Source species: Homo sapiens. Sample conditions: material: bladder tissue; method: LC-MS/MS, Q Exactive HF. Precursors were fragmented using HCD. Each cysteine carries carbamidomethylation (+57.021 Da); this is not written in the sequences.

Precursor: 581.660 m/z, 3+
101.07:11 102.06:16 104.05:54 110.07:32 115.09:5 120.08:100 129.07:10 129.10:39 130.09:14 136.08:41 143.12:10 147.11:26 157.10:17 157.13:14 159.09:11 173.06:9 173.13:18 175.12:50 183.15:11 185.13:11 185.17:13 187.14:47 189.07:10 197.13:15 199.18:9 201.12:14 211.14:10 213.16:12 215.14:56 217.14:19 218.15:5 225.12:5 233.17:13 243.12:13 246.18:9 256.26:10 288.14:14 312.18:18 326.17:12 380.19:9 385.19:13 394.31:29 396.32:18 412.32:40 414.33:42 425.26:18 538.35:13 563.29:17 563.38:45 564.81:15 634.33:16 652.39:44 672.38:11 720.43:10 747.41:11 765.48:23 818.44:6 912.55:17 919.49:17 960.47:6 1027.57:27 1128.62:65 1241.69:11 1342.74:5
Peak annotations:
- imm. M, 104.05
- imm. H, 110.07
- imm. F, 120.08
- a2+, 129.10
- b2+, 157.10
- y1+, 175.12
- int LT-CO, 187.14
- int GM, 189.07
- int LT-H2O, 197.13
- int LT, 215.14
- b3+, 288.14
- y2+, 312.18
- y3+, 425.26
- y4+, 538.35
- y9++, 564.81
- y5+, 652.39
- y6+, 765.48
- y7+, 912.55
- y8+, 1027.57
- y9+, 1128.62
- y10+, 1241.69
- y11+, 1342.74
What it could be:
1. VGMLTITDFINILHR	confident, 99%
PTMs: none | Chemical formula: C79H131N21O21S | Calculated monoisotopic mass: 1741.9549 Da | Intensity explained: 52% | Bond coverage: 13 of 14 | Order not shown by the fragments: V1-G2